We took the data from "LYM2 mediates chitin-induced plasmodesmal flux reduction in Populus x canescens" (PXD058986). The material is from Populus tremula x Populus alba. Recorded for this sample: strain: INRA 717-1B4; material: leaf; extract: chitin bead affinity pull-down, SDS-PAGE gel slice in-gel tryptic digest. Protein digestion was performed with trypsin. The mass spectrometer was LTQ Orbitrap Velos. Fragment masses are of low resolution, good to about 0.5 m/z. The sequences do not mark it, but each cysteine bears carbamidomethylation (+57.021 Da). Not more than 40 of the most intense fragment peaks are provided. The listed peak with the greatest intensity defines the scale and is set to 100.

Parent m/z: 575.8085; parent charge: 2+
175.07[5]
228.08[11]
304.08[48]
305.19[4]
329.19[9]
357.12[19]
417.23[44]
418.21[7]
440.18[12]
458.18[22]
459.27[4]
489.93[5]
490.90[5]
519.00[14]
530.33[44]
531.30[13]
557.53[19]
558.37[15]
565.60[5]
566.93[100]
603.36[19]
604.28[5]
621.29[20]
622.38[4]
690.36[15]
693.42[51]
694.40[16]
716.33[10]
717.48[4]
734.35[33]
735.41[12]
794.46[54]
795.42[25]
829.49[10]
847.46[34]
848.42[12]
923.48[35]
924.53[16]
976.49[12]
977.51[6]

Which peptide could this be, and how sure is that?
GGIETYLIER
Reliability: 99%
Next best: n/a

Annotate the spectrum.
y1: 175.07
b3: 228.08
y2: 304.08
a4: 329.19
b4: 357.12
y3: 417.23
y3 iso1: 418.21
b5-H2O: 440.18
b5: 458.18
b5 iso1: 459.27
y8^2: 519.00
y4: 530.33
y4 iso1: 531.30
parent-H2O^2: 566.93
b6-H2O: 603.36
b6: 621.29
b6 iso1: 622.38
y5: 693.42
y5 iso1: 694.40
b7-H2O: 716.33
b7-H2O iso1: 717.48
b7: 734.35
b7 iso1: 735.41
y6: 794.46
y6 iso1: 795.42
b8-H2O: 829.49
b8: 847.46
b8 iso1: 848.42
y7: 923.48
y7 iso1: 924.53
b9: 976.49
b9 iso1: 977.51

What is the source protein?
Geranylgeranyl diphosphate reductase, chloroplastic (POPTR_T161200, A9PH25, Populus trichocarpa), residues 76 to 85 (other genes whose proteins hold it: 3).

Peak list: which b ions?
b3, b4, b5, b6, b7, b8 and b9.

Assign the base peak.
m/z 566.93 is assigned as parent-H2O^2, that is, the whole peptide after loss of water.